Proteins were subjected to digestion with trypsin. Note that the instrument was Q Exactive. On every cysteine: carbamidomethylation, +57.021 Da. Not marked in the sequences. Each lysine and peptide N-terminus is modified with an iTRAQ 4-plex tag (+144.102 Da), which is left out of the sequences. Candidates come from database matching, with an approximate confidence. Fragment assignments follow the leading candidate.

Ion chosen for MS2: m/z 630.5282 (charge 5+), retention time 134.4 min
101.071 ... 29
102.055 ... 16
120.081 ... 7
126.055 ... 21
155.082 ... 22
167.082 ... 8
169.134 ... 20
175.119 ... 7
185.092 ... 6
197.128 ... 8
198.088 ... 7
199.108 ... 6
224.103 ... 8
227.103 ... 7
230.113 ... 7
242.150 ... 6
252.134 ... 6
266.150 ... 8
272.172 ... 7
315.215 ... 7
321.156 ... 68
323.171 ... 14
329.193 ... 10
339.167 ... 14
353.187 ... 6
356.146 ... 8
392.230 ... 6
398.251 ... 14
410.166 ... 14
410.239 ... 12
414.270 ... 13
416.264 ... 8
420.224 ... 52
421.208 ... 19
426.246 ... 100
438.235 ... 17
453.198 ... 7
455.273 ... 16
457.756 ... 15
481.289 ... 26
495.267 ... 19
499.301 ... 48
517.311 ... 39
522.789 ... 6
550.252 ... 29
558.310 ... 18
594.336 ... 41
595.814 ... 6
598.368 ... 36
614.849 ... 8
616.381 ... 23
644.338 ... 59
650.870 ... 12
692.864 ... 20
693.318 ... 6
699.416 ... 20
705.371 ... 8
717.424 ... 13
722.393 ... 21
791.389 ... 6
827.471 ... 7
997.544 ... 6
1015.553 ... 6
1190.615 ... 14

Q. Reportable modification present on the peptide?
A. Yes: phosphorylation on S25.

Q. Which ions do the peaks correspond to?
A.
* 175.119 = y1 +R
* 272.172 = y2 +P
* 329.193 = y3 +G
* 426.246 = y4 +P
* 791.389 = y14^2
* 315.215 = b2 +AV
* 416.264 = b3 +T
* 517.311 = b4 +T
* 616.381 = b5 +V
* 717.424 = b6 +T
* 495.267 = y5-H3PO4
* 594.336 = y6-H3PO4
* 722.393 = y7-H3PO4
* 1190.615 = y11-H3PO4
* 595.814 = y11-H3PO4^2
* 644.338 = y12-H3PO4^2
* 692.864 = y13-H3PO4^2
* 398.251 = b3-H2O
* 499.301 = b4-H2O
* 598.368 = b5-H2O
* 699.416 = b6-H2O
* 827.471 = b7-H2O
* 1015.553 = b9-H2O
* 155.082 = int. PG
* 167.082 = int. PS-H2O
* 169.134 = int. PV-CO
* 185.092 = int. PS
* 197.128 = int. PV
* 199.108 = int. TP
* 227.103 = int. PE
* 230.113 = int. TQ
* 242.150 = int. LQ
* 252.134 = int. PGP
* 339.167 = int. PGPS
* 356.146 = int. PEE
* 421.208 = int. PPPE
* 438.235 = int. PGPSV
* 453.198 = int. PPEE
* 550.252 = int. PPPEE
* 101.071 = imm Q
* 102.055 = imm E

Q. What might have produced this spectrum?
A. AVTTVTQSTPVPGPSVPPPEELQVS[Phospho]PGPR 99%

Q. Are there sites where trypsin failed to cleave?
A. Zero missed sites.

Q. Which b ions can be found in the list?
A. b2, b3, b4, b5 and b6.

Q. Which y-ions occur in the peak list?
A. y1, y2, y3, y4 and y14.